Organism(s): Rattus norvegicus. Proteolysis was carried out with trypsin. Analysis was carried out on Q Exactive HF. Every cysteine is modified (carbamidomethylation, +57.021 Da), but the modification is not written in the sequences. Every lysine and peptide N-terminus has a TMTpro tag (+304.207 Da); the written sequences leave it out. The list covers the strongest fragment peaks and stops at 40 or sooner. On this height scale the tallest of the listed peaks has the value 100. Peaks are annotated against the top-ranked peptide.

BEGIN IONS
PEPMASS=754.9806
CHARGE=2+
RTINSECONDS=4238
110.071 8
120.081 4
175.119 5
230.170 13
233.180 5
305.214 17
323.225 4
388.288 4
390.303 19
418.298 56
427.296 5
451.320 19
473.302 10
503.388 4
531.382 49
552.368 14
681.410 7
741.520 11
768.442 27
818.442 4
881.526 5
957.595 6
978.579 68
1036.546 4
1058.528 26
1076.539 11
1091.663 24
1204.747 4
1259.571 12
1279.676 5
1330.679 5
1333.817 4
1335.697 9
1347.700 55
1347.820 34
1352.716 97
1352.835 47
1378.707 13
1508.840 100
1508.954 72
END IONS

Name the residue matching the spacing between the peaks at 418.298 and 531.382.
The peaks are 113.084 apart, matching leucine or isoleucine (L/I) with residue mass 113.084.

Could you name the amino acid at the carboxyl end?
Lysine (K)

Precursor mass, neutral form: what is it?
M = (m/z − 1.00728) × 2 = 1507.947 Da.

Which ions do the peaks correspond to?
451.320 y1 +K, 552.368 y2 +T, 681.410 y3 +E, 768.442 y4 +S, 881.526 y5 +I, 978.579 y6 +P, 1091.663 y7 +L, 418.298 b1 +I, 531.382 b2 +L, 741.520 b4 +PI, 957.595 b6 +SE, 390.303 a1, 503.388 a2, 1508.954 prec, 305.214 whole tag

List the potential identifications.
{"ILPISETK": "99%"}

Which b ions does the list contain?
b1, b2, b4 and b6.

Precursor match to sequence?
From the calculated m/z, 754.9808, an error of -0.3 ppm follows.